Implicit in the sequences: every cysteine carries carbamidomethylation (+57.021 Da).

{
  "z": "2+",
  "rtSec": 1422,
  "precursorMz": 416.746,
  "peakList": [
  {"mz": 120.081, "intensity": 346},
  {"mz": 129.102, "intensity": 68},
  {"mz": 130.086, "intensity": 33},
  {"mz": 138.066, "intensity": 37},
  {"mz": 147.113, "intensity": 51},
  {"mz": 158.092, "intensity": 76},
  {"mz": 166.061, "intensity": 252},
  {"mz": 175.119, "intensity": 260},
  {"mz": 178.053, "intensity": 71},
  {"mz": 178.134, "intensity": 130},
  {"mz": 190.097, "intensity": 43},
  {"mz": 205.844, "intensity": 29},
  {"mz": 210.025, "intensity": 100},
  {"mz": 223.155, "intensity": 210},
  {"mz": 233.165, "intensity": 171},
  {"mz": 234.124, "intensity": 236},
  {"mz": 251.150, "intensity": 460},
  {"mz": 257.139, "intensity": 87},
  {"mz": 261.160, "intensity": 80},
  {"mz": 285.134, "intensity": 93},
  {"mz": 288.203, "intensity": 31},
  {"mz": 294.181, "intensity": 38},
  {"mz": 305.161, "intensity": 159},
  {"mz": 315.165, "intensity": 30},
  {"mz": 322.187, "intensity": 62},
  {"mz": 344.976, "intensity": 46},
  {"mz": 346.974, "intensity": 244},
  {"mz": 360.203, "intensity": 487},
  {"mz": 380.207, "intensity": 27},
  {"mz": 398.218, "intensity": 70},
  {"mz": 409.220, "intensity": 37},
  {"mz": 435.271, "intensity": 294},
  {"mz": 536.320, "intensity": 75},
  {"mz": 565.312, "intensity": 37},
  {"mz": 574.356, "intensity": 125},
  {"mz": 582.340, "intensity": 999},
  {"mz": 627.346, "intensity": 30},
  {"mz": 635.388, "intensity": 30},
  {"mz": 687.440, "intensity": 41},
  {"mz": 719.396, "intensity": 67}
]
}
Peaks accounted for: 147.113 y1 +K, 261.160 y2 +N, 398.218 y3 +H, 582.340 y5 +AI, 719.396 y6 +H, 360.203 y6 2+, 251.150 b2 +IH, 322.187 b3 +A, 435.271 b4 +I, 129.102 y1-H2O, 130.086 y1-NH3, 380.207 y3-H2O, 565.312 y5-NH3, 223.155 a2
Rank 1: IHAIHNK (75%); else none of these (25%)
Precursor neutral mass: 831.477 Da

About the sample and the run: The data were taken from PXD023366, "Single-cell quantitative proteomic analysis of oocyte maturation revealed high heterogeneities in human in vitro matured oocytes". The sample analysed here came from Homo sapiens. The protease used was trypsin. Fragmentation was carried out by HCD, with Q Exactive HF as the instrument.